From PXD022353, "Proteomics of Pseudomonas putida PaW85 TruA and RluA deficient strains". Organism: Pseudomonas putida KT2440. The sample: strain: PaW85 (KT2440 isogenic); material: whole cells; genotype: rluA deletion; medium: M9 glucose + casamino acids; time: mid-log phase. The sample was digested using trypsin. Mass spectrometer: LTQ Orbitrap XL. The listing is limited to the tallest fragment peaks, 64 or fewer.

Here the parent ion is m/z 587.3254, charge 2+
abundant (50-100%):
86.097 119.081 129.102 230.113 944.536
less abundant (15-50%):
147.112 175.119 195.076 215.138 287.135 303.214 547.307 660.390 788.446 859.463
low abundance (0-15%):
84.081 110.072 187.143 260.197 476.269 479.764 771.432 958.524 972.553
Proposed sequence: TQGVQLASELK
How sure: 0.99
Mods: none; Formula: C50H88N14O18; Calculated monoisotopic mass: 1172.6401 Da; Matched intensity: 65%; Bonds covered: 8 of 10; Taxon: Pseudomonas putida; Order not fixed by the main ion series: T1-Q2, S8-E9
Matched peaks: y1+ at 147.112, y2+ at 260.197, y4+ at 476.269, y5+ at 547.307, y6+ at 660.390, y7+ at 788.446, y9+ at 944.536, b2+ at 230.113, b3+ at 287.135, y1-H2O+ at 129.102, y7-NH3+ at 771.432, imm K-NH3 at 84.081, imm L/I at 86.097